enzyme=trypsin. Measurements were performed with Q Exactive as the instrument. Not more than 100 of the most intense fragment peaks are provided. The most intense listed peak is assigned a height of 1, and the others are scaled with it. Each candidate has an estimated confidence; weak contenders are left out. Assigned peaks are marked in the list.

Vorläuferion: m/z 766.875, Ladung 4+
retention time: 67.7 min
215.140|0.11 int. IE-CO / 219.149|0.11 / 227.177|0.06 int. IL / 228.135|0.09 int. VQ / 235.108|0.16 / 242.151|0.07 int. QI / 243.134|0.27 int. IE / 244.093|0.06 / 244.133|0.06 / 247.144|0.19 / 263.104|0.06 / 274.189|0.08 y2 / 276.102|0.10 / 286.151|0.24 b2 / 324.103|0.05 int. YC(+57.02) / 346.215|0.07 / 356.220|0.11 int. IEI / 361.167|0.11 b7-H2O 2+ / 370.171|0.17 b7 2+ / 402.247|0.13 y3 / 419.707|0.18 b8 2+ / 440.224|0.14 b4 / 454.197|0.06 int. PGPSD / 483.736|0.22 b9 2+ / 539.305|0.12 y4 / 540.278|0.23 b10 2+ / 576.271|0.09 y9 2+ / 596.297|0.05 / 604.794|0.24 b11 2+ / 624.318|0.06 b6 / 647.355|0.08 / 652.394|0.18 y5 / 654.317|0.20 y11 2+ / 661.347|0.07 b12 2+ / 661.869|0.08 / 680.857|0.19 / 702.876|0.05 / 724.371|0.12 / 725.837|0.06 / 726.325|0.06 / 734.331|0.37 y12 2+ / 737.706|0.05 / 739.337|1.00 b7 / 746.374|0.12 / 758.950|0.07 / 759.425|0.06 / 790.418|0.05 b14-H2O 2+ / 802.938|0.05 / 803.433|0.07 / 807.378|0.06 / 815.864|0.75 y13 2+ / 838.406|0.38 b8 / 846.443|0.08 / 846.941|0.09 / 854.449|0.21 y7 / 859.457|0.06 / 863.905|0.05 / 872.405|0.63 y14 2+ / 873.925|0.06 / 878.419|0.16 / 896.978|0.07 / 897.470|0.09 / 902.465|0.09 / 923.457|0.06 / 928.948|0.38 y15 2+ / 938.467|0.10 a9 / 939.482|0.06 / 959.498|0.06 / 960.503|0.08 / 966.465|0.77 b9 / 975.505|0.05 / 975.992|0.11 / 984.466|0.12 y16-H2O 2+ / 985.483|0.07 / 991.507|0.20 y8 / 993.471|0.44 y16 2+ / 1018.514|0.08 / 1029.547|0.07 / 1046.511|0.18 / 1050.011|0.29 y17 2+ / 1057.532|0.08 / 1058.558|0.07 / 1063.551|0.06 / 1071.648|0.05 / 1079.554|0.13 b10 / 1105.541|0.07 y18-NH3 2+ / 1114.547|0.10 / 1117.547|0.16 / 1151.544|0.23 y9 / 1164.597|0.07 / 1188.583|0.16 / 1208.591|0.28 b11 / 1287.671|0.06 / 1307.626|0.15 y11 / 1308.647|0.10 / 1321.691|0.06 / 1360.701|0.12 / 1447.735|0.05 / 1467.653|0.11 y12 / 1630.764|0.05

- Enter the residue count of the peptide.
  It has 26 residues.

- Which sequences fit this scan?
  REPGPSDVQIEILYC(+57.02)GVC(+57.02)HSDLHQVR, very strong

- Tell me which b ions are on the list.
  b2, b4, b6, b7, b8, b9, b10, b11 and b12.

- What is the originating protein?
  Oxidoreductase, zinc-binding dehydrogenase family (MXAN_7323, Q1CVY7), residues 24 to 49.